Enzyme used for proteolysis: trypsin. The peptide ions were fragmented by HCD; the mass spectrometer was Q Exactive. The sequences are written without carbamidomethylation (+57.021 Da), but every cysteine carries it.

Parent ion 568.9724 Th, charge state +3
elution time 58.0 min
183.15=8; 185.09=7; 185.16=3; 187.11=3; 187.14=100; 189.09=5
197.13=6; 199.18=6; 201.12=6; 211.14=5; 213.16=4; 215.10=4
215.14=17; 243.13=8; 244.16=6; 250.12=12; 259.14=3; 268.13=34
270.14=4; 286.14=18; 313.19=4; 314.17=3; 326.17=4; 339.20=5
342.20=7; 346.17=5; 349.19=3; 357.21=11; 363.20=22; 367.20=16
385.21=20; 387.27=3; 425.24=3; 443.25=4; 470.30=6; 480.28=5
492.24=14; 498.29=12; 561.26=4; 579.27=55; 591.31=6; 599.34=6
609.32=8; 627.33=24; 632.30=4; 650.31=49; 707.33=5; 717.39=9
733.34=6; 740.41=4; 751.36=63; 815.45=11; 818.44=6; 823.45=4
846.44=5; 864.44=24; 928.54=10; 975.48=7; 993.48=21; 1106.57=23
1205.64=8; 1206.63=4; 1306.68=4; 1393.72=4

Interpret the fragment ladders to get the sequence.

The precursor m/z of 568.9724 at charge 3+ translates to a neutral mass of 1703.895 Da.

y ladder as read from the C-terminus, with water plus a proton (19.018) as the base:
y(n) 363.20: +344.18 = residues left unassigned
y(n) 492.24: +129.04 = E
y(n) 579.27: +87.03 = S
y(n) 650.31: +71.04 = A
y(n) 751.36: +101.05 = T
y(n) 864.44: +113.08 = L/I
y(n) 993.48: +129.04 = E
y(n) 1106.57: +113.09 = L/I
y(n) 1205.64: +99.07 = V
y(n) 1306.68: +101.04 = T
y(n) 1393.72: +87.04 = S
Final y -> MH+: 311.18 = residues left unassigned

Starting from a proton (1.007), the b series reads from the N-terminus:
b2 215.14: +214.13 = a gap, perhaps L/I + T
b(n) 599.34: +384.20 = residues left unassigned

b 215.14 plus y 1393.72 differs from the neutral mass plus two protons by 97.05 = P

So far the sequence reads <214.13>PSTVLELTASE<344.18>, with masses in place of the unread parts. Mass does not tell L from I, so L stands for either.

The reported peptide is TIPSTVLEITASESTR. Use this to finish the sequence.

Gap 214.13 -> TI (214.132)
Gap 344.18 -> STR (344.181)
Whole peptide: calculated 1703.894 Da, measured 1703.895.

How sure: 0.99
Matched peaks:
  363.20 y3
  492.24 y4
  579.27 y5
  650.31 y6
  751.36 y7
  864.44 y8
  993.48 y9
  1106.57 y10
  1205.64 y11
  1306.68 y12
  1393.72 y13
  215.14 b2
  599.34 b6
  259.14 y2-NH3
  346.17 y3-NH3
  561.26 y5-H2O
  632.30 y6-H2O
  733.34 y7-H2O
  846.44 y8-H2O
  975.48 y9-H2O
  197.13 b2-H2O
  823.45 b8-H2O
  187.14 a2
  183.15 IP-CO internal
  185.09 PS internal
  185.16 VL-CO internal
  189.09 ST internal
  201.12 TV internal
  211.14 IP internal
  213.16 VL internal
  243.13 LE internal
  268.13 PST-H2O internal
  286.14 PST internal
  385.21 PSTV internal
  443.25 TVLE internal
  498.29 PSTVL internal
  627.33 PSTVLE internal
Probable co-eluting peptide: LLDVVYNATSNELVR [z=3] - b3 342.20, y3 387.27, y6 717.39, y7 818.44